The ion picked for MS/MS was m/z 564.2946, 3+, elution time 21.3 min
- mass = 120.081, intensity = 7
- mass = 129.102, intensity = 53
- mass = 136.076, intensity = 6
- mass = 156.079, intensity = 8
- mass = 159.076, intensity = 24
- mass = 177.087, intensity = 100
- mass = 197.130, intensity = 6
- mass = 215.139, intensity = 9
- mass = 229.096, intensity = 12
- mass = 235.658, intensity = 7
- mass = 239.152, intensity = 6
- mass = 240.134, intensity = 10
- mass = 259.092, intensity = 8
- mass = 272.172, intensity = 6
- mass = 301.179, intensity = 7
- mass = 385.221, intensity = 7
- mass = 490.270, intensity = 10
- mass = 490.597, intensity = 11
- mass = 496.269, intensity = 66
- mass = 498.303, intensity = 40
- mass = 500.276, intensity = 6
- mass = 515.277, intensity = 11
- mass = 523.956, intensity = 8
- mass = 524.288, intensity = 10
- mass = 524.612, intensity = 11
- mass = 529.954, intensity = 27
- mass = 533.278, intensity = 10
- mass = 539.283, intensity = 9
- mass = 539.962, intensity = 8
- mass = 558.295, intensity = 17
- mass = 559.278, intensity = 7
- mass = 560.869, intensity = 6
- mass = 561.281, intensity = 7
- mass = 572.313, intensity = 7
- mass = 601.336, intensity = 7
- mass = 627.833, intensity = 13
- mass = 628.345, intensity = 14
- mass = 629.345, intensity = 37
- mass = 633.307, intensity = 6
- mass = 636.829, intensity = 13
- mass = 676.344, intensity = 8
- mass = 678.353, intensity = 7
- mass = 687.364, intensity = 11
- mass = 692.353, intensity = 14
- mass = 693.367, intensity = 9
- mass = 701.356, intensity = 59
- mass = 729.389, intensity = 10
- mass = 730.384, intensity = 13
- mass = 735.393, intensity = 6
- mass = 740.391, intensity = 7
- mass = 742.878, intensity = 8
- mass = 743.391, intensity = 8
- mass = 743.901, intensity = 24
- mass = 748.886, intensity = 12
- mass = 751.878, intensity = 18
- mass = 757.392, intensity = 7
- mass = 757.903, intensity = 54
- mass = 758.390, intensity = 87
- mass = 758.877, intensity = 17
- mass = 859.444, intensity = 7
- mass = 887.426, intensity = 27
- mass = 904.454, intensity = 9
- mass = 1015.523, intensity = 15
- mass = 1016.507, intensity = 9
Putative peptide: VRELMEEKKEEITG
Est. probability: 0.99
PTMs: none
Intensity explained: 52%
Source protein: Talin-1 (TLN1, Q9Y490)
Residues: 130-143
Order not shown by the fragments: V1-E3, T13-G14
Fragment ions:
159.076 y2-H2O
177.087 y2
197.130 int. IT-H2O
215.139 int. IT
239.152 b2-NH3
259.092 int. EE
385.221 b3
498.303 b4
558.295 precursor-H2O^3
572.313 b9^2
627.833 b10-H2O^2
629.345 b5
636.829 b10^2
676.344 y6
692.353 b11-H2O^2
701.356 b11^2
748.886 b12-H2O^2
757.903 b12^2
758.390 b6
887.426 b7
1015.523 b8

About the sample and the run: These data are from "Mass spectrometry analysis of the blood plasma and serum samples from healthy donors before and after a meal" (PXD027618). Source species: Homo sapiens. Healthy donors gave serum before a meal and 3, 5, 7 and 9 h after a meal to follow how microbiota-derived (non-human) peptides in the bloodstream change over time after food intake. Serum peptidomes were searched against a combined human and human-microbiota protein database. No protease step here; the peptides were measured undigested. Instrument = Q Exactive HF.